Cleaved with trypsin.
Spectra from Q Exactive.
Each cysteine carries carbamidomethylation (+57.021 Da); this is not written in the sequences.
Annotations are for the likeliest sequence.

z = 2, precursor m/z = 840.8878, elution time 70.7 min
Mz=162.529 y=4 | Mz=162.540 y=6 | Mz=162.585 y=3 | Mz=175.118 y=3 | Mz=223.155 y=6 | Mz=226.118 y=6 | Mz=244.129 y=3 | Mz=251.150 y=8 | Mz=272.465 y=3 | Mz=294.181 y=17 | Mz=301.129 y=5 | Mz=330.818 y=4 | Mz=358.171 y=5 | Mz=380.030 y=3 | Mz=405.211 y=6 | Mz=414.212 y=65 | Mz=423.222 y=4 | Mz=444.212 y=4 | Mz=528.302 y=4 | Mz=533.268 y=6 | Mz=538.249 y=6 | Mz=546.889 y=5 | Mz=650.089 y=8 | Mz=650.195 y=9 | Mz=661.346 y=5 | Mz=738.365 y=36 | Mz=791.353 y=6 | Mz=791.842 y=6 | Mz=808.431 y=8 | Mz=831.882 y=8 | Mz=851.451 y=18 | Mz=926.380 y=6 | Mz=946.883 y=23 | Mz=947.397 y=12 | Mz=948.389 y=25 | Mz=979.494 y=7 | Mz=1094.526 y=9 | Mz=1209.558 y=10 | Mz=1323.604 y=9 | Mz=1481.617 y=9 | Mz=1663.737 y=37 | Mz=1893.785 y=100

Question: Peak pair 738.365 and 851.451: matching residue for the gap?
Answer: The peaks are 113.086 apart, matching leucine or isoleucine (L/I) with residue mass 113.084.

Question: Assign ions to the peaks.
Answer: 294.181 = y2 +FK, 423.222 = y3 +E, 538.249 = y4 +D, 738.365 = y6 +SL, 851.451 = y7 +I, 1094.526 = y9 +DQ, 1209.558 = y10 +D, 1323.604 = y11 +N, 244.129 = b2 +DK, 358.171 = b3 +N, 405.211 = y3-H2O, 226.118 = b2-H2O, 926.380 = b8-NH3, 831.882 = p-H2O++

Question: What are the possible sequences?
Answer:
  DKNNDDQISLDEFK - almost certain

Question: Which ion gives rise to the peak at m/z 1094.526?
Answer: The signal at m/z 1094.526 is annotated y9: the last 9 residues (DQISLDEFK), charge 1+.

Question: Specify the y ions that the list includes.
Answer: y2, y3, y4, y6, y7, y9, y10 and y11.